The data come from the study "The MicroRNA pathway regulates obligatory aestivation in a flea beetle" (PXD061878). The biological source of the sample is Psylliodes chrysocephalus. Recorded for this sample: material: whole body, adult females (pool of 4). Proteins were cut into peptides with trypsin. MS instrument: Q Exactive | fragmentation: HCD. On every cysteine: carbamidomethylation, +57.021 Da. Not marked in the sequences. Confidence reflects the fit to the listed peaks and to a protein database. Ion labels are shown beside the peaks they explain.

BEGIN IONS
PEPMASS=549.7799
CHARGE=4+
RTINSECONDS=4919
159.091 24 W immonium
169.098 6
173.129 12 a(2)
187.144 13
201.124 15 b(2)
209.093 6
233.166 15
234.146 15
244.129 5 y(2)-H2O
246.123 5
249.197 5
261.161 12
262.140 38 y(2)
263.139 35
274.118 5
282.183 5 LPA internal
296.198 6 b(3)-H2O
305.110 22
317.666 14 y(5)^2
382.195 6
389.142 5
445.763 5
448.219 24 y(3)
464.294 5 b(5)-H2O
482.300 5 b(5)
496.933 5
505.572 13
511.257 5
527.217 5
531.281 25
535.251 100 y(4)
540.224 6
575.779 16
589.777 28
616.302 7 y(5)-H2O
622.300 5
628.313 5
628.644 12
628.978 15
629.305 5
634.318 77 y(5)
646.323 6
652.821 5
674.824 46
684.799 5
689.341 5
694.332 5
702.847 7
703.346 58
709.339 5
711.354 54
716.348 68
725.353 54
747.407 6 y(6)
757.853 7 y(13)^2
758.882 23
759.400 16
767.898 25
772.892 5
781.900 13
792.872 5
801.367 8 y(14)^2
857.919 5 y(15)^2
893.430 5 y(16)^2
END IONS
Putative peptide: VTLPALSPTMELGTIVSWDK with a calcium ion in place of two protons (+37.947 Da); the site is not settled (probable)
Source protein: dihydrolipoyllysine-residue acetyltransferase (PSYICH_LOCUS13433, A0A9P0D801)
Neutral mass: 2195.090 Da